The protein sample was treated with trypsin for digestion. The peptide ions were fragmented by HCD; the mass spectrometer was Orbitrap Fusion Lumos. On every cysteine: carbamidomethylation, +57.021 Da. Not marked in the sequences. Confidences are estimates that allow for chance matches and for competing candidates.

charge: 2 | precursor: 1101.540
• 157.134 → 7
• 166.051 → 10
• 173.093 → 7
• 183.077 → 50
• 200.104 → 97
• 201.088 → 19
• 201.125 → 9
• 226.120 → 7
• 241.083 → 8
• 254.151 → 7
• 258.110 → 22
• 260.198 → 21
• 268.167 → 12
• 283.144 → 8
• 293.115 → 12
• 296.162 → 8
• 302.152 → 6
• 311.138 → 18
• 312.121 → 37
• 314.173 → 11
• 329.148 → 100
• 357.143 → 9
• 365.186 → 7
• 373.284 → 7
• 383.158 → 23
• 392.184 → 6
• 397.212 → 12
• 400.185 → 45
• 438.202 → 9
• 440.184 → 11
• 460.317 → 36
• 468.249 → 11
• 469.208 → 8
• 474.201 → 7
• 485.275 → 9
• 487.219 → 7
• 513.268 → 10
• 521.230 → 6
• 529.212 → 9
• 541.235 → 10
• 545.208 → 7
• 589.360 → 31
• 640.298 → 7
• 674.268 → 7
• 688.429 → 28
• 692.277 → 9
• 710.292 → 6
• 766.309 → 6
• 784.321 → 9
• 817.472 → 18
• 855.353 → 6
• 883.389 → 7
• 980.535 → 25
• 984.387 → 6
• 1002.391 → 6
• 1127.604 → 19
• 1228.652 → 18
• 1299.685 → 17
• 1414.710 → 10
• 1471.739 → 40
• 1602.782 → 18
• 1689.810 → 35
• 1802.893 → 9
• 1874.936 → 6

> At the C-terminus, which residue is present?
That is lysine (K).

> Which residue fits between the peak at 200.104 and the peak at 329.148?
The difference is 129.044, which corresponds to glutamate (E), residue mass 129.043.

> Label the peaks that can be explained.
173.093: int. AT, 183.077: b2-NH3, 200.104: b2, 201.088: int. EA, 201.125: int. LS, 258.110: int. QE, 260.198: y2, 293.115: int. YE, 296.162: int. EAL-H2O, 311.138: b3-H2O, 312.121: b3-NH3, 314.173: int. EAL, 329.148: b3, 373.284: y3, 383.158: b4-NH3, 392.184: int. YEV, 400.185: b4, 440.184: int. FYE, 460.317: y4, 485.275: a5, 513.268: b5, 521.230: int. YEVE, 541.235: int. TFYE, 589.360: y5, 688.429: y6, 817.472: y7, 980.535: y8, 1127.604: y9, 1228.652: y10, 1299.685: y11, 1414.710: y12, 1471.739: y13, 1602.782: y14, 1689.810: y15, 1802.893: y16

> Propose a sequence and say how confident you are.
AQEALSMGN[Deamidated]ATFYEVESILK
Conf.: 0.99

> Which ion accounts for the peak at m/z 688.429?
That peak, m/z 688.429, is y6: the last 6 residues (VESILK), charge 1+.

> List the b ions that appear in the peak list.
b2, b3, b4 and b5.

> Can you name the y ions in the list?
y2, y3, y4, y5, y6, y7, y8, y9, y10, y11, y12, y13, y14, y15 and y16.

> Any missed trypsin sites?
Missed sites: 0.